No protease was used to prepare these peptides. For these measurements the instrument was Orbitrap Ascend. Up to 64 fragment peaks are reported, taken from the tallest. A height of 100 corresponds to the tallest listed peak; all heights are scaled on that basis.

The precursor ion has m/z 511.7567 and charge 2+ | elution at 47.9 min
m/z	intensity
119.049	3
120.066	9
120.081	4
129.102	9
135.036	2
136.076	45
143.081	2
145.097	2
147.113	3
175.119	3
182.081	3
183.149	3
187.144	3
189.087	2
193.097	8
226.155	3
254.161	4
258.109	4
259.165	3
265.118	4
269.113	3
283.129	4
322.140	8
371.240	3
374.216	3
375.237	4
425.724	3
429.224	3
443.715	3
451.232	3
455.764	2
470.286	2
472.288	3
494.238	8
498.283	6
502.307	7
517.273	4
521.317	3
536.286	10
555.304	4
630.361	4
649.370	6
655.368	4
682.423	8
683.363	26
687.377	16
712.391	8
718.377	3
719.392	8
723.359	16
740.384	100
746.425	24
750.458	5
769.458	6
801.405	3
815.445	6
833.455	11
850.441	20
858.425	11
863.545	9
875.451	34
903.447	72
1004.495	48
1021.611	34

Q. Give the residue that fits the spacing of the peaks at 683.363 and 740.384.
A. Measured gap 57.021 versus residue mass 57.021: a match to glycine (G).

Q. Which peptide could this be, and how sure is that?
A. RPPFGQGYT
Probability: 99%

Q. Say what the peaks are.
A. 120.066 is y1 | 283.129 is y2 | 254.161 is b2 | 498.283 is b4 | 555.304 is b5 | 683.363 is b6 | 740.384 is b7 | 903.447 is b8 | 265.118 is y2-H2O | 322.140 is y3-H2O | 723.359 is b7-NH3 | 443.715 is b8-NH3^2+ | 470.286 is a4 | 655.368 is a6 | 712.391 is a7 | 875.451 is a8 | 120.081 is imm. F | 136.076 is imm. Y

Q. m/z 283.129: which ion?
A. For m/z 283.129, the assignment is y2: the last 2 residues (YT), charge 1+.

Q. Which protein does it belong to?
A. Protein TFG (TFG, Q92734), residues 385 to 393.

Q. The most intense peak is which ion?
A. At m/z 740.384: b7, corresponding to the first 7 residues (RPPFGQG), charge 1+.